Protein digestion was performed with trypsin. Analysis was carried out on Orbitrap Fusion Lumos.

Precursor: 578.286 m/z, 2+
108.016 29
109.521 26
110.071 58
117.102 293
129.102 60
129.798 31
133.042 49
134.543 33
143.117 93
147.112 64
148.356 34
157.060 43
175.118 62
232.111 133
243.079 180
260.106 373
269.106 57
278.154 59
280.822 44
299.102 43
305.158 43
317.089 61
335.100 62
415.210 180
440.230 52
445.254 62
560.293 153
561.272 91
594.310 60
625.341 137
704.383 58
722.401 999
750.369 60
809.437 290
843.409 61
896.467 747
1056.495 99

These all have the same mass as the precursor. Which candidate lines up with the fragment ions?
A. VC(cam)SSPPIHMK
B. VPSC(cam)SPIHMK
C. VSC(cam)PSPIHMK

The answer is VC(cam)SSPPIHMK, option A.

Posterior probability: 99%
Annotation: imm H (110.071), y1-H2O (129.102), imm C(cam) (133.042), y1 (147.112), a2 (232.111), b2 (260.106), HM internal (269.106), y2 (278.154), C(cam)SS-H2O internal (317.089), C(cam)SS internal (335.100), y3 (415.210), y8-NH3²⁺ (440.230), PPIH internal (445.254), y5 (625.341), y6 (722.401), y7 (809.437), y8 (896.467), y9 (1056.495)